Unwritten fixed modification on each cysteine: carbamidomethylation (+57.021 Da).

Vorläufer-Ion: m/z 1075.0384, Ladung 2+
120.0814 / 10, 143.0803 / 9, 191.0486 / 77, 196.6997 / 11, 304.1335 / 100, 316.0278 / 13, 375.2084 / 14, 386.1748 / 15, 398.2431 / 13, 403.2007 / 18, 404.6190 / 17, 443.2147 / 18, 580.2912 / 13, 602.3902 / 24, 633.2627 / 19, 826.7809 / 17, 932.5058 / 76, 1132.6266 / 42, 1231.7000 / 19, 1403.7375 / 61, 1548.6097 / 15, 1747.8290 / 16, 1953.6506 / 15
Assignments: 602.3902 is y6, 932.5058 is y9 +TND, 1132.6266 is y11 +TV, 1231.7000 is y12 +V, 1403.7375 is y14 +GD, 191.0486 is b1 +[Carbamyl]-M[Oxidation], 304.1335 is b2 +L, 403.2007 is b3 +V, 633.2627 is b5 +DD, 375.2084 is a3, 443.2147 is int(LVDD)
Peptide call: [Carbamyl]-M[Oxidation]LVDDIGDVTVTNDGATILK (prob. 0.40)

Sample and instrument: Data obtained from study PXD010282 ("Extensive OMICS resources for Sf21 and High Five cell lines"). Organisms in this study: Spodoptera frugiperda and Trichoplusia ni. Conditions of this sample: strain: High Five; material: cells; extract: tryptic peptides, high pH reversed-phase prefractionated; method: MaxQuant Andromeda peak list, HCD FTMS. Proteolysis: trypsin. These are deconvoluted peaks, so an ion of higher charge, the precursor included, can appear at its 1+ m/z.